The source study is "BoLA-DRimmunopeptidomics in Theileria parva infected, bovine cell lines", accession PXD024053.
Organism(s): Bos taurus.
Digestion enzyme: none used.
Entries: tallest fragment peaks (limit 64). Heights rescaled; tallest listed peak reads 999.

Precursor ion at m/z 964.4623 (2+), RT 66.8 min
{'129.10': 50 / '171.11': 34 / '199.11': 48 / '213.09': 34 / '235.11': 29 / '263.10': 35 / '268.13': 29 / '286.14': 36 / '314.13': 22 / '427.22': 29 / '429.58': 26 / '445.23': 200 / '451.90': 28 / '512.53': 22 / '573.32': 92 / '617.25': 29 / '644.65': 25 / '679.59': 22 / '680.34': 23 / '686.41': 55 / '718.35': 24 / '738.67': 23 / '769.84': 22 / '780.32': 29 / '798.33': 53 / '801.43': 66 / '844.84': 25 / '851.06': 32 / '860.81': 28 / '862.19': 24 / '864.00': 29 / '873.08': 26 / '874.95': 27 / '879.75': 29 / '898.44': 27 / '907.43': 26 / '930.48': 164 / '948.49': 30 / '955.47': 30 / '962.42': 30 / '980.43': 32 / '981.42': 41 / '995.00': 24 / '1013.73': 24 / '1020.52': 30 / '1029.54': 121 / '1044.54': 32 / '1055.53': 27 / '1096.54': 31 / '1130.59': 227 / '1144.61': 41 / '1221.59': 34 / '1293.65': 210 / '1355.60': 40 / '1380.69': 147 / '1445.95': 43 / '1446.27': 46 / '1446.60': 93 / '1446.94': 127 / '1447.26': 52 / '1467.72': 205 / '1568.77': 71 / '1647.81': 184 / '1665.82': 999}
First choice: FDPTSSYTVEDLKPDTL - 99%
Modifications: none; Calculated mass: 1926.9099 Da; Error: +0.1 ppm; Bonds covered: 12 of 16; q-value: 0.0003; Source protein: Receptor-type tyrosine-protein phosphatase F (PTPRF, A7MBJ4); Taxon: Bos taurus; Measured neutral mass: 1926.910 Da; Residues the ladder does not order: F1-D2, P14-L17
Peak assignments: 1665.82 = y15, 1130.59 = y10, 1293.65 = y11, 1467.72 = y13, 445.23 = y4, 1647.81 = y15-18, 930.48 = y8, 1380.69 = y12, 1029.54 = y9, 573.32 = y5, 1568.77 = y14, 801.43 = y7, 686.41 = y6, 798.33 = b7, 199.11 = PT internal, 1355.60 = b12, 286.14 = PTS internal, 263.10 = b2, 213.09 = DP internal, 171.11 = PT-28 internal, 980.43 = b9-18, 617.25 = b6-18, 427.22 = y4-18, 235.11 = a2, 268.13 = PTS-18 internal, 780.32 = b7-18, 314.13 = DPT internal